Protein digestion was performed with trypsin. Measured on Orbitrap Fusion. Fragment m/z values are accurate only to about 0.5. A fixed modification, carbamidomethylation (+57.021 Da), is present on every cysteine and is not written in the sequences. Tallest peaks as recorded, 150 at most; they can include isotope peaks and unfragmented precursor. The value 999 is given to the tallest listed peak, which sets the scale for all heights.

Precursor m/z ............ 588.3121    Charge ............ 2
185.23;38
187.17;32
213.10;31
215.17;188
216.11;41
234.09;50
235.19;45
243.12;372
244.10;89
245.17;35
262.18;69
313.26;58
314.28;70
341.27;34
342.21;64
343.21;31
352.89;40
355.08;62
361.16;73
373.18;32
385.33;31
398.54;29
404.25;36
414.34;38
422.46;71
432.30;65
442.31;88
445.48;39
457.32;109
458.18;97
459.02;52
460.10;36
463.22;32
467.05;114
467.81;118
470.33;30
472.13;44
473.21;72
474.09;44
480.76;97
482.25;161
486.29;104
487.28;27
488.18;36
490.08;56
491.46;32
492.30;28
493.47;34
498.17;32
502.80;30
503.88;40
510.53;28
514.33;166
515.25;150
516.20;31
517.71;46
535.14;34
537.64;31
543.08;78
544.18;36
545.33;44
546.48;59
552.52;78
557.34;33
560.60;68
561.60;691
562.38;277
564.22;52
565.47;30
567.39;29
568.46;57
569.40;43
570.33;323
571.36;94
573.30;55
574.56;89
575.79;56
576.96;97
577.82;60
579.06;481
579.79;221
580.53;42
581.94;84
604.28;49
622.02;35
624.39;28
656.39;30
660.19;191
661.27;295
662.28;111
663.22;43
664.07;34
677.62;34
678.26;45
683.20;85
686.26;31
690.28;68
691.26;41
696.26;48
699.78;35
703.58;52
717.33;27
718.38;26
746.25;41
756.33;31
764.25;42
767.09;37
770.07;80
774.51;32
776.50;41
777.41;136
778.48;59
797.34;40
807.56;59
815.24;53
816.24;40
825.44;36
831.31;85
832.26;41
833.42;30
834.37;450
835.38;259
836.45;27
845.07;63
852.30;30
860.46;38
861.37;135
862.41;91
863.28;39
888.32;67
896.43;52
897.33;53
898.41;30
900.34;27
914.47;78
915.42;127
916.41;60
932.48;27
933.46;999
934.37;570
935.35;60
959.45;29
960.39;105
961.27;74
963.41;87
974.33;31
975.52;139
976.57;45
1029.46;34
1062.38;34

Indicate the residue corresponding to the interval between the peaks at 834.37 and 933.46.
The peaks are 99.09 apart, matching valine (V) with residue mass 99.07.

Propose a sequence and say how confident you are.
LEVGSETVVDK
Match confidence: 99%

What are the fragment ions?
a2 215.17
b2 243.12
y2 262.18
b3 342.21
y3 361.16
y4-H2O 442.31
b5 486.29
b5 isotope 487.28
precursor-H2O++ 579.06
y7 777.41
y7 isotope 778.48
y8 834.37
y8 isotope 835.38
b9-H2O 896.43
b9 914.47
y9-H2O 915.42
y9 933.46
y9 isotope 934.37
b10 1029.46

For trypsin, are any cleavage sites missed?
There are none.

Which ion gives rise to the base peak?
The peak at m/z 933.46 belongs to y9, i.e. the last 9 residues (VGSETVVDK), charge 1+.

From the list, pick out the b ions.
b2, b3, b5, b9 and b10.

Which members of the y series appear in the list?
y2, y3, y7, y8 and y9.